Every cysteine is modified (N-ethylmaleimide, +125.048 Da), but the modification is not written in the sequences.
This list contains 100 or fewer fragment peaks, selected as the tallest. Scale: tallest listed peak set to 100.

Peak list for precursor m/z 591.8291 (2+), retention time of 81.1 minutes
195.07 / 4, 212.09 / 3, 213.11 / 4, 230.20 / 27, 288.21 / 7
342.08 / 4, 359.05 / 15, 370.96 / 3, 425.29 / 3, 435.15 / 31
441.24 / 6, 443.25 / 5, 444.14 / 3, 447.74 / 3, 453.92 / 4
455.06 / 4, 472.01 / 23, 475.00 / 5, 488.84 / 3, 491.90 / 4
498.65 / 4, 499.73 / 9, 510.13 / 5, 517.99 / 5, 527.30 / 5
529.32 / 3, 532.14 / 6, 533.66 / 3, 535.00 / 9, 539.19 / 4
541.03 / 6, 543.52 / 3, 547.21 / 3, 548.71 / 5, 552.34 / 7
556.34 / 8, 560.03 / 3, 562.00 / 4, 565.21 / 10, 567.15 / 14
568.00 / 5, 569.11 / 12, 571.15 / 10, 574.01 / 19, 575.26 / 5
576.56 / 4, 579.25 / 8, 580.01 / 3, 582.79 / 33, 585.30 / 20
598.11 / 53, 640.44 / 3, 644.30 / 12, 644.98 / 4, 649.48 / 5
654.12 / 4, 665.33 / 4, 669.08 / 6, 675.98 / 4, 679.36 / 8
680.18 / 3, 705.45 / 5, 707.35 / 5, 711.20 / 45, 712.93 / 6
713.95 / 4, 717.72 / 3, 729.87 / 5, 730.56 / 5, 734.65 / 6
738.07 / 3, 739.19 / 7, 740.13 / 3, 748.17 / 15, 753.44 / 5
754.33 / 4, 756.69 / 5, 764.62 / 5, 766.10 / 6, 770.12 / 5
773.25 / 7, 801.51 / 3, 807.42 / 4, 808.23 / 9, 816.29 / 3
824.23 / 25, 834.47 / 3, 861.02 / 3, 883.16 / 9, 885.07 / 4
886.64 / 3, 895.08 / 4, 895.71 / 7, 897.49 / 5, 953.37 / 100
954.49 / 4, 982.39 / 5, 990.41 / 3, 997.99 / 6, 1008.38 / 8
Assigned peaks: 230.20 [b2], 359.05 [b3], 435.15 [y3], 455.06 [b4-NH3], 472.01 [b4], 567.15 [b5-H2O], 582.79 [precursor-H2O 2+], 585.30 [b5], 598.11 [y4], 711.20 [y5], 748.17 [b6], 824.23 [y6], 953.37 [y7], 954.49 [y7 M+1], 990.41 [b8-H2O], 1008.38 [b8]
Ranked matches:
1. TQELLYFIR (0.99)
PTMs: none | Calculated mass: 1181.6445 Da | Share of listed intensity explained: 49%

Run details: Proteolysis: trypsin. The fragmentation method was CID, and the measurements were made on Orbitrap Fusion Lumos. Fragment masses are of low resolution, good to about 0.5 m/z.